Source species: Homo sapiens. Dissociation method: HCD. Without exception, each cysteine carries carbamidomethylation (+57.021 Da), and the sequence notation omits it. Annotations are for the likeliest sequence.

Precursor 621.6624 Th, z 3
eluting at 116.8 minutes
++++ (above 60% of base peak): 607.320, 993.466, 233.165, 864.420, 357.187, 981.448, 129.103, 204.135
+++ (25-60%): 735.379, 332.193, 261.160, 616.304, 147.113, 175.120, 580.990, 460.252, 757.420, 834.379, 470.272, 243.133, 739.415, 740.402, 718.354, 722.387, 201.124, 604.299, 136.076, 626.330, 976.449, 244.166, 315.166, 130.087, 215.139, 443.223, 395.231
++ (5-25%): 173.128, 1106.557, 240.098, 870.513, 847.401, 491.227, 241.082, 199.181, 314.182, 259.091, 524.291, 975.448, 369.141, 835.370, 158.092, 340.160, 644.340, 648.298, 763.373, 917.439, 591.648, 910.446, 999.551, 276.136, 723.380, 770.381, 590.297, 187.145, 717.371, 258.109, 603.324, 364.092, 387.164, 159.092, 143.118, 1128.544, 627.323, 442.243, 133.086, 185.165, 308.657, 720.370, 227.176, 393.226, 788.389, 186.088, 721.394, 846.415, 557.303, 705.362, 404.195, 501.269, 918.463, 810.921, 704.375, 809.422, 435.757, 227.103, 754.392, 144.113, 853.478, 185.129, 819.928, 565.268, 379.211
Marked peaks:
mz,ion
147.11,y1+
204.14,y2+
332.19,y3+
460.25,y4+
607.32,y5+
735.38,y6+
864.42,y7+
993.47,y8+
1106.56,y9+
357.19,b3+
470.27,b4+
557.30,b5+
644.34,b6+
757.42,b7+
379.21,b7++
870.51,b8+
435.76,b8++
999.55,b9+
129.10,y1-H2O+
130.09,y1-NH3+
314.18,y3-H2O+
315.17,y3-NH3+
442.24,y4-H2O+
443.22,y4-NH3+
590.30,y5-NH3+
718.35,y6-NH3+
846.42,y7-H2O+
847.40,y7-NH3+
975.45,y8-H2O+
976.45,y8-NH3+
809.42,y14-NH3++
340.16,b3-NH3+
626.33,b6-H2O+
739.42,b7-H2O+
740.40,b7-NH3+
853.48,b8-NH3+
158.09,int(QG-CO)
173.13,int(IS-CO)
186.09,int(QG)
199.18,int(LL-CO)
201.12,int(IS)
215.14,int(LE-CO)
227.18,int(LL)
240.10,int(EQ-H2O)
241.08,int(EE-H2O)
243.13,int(LE)
258.11,int(EQ)
259.09,int(EE)
276.14,int(QF)
404.20,int(QFQ)
ID: [Carbamyl]-NAKISSLLEEQFQQGK
ID confidence: 0.99
Alternatives: none found
Theoretical neutral mass: 1861.9534 Da; Precursor error: +6.4 ppm; Bond coverage: 13 of 15; Protein match: Small ribosomal subunit protein eS8 (RPS8, P62241); Residues: 155-170; Taxon: Homo sapiens; Precursor neutral mass: 1861.965 Da